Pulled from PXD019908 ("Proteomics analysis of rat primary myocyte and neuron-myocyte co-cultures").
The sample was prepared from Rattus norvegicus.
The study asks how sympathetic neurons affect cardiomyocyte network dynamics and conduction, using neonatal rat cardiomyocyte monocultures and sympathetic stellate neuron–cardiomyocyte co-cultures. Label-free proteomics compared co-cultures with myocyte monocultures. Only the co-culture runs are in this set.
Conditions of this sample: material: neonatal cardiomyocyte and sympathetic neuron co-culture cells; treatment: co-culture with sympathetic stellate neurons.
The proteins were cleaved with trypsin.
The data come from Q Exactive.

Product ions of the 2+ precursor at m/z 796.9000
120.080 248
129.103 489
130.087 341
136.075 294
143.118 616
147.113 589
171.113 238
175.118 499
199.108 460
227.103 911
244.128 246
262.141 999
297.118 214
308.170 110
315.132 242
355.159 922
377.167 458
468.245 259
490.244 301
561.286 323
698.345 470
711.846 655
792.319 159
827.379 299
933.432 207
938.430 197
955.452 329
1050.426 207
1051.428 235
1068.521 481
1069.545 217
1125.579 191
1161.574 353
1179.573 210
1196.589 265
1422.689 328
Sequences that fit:
  GLPEQLQEHAIDDK (near certain, 99%)
Intensity explained: 77% | Cleavages seen: 11 of 13 | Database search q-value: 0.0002 | From protein: Scaffold attachment factor B (Safb, A6KQX0)
Identified fragments:
m/z 129.103: y1-H2O
m/z 130.087: y1-NH3
m/z 143.118: a2
m/z 147.113: y1
m/z 171.113: b2
m/z 199.108: internal PE-CO
m/z 227.103: internal PE
m/z 244.128: y2-H2O
m/z 262.141: y2
m/z 355.159: internal PEQ
m/z 377.167: y3
m/z 468.245: internal LPEQ
m/z 490.244: y4
m/z 561.286: y5
m/z 698.345: y6
m/z 711.846: y12^2
m/z 827.379: y7
m/z 938.430: y8-NH3
m/z 955.452: y8
m/z 1068.521: y9
m/z 1179.573: y10-NH3
m/z 1196.589: y10
m/z 1422.689: y12